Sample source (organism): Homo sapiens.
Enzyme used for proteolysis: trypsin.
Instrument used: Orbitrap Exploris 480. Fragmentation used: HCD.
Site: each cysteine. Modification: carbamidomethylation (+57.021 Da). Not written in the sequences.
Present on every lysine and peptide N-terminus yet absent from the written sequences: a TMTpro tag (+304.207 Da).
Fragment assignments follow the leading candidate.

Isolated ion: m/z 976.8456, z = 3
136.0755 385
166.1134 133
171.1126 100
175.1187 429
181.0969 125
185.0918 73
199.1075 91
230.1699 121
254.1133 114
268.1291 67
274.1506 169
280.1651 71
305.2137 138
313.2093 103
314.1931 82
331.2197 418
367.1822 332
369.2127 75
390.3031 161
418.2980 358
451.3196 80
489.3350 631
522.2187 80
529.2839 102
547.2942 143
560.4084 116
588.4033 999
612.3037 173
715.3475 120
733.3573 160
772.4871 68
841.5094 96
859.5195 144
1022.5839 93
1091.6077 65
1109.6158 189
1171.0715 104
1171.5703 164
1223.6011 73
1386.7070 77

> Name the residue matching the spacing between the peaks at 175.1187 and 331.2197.
Spacing 156.1010 -> arginine (R), residue mass 156.1011.

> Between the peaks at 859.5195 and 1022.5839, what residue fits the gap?
Observed difference: 163.0644. Matching residue: tyrosine (Y). Residue mass: 163.0633.

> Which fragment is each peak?
  175.1187 y1
  331.2197 y2
  166.1134 y2²⁺
  547.2942 y4
  274.1506 y4²⁺
  733.3573 y6
  367.1822 y6²⁺
  1223.6011 y10
  612.3037 y10²⁺
  1171.0715 y21²⁺
  418.2980 b1
  489.3350 b2
  588.4033 b3
  772.4871 b5
  859.5195 b6
  1022.5839 b7
  1109.6158 b8
  313.2093 y2-H2O
  314.1931 y2-NH3
  529.2839 y4-H2O
  715.3475 y6-H2O
  841.5094 b6-H2O
  1091.6077 b8-H2O
  390.3031 a1
  560.4084 a3
  171.1126 internal-AV
  181.0969 internal-PT-H2O
  185.0918 internal-PS
  199.1075 internal-PT
  369.2127 internal-PTVA
  522.2187 internal-PSSYS
  136.0755 Y immonium
  305.2137 intact tag
  1171.5703 y21²⁺+i

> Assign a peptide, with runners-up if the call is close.
  IAVPSSYSPTVALDYVLDADTDRR (confident, 99%)

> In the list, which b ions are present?
b1, b2, b3, b5, b6, b7 and b8.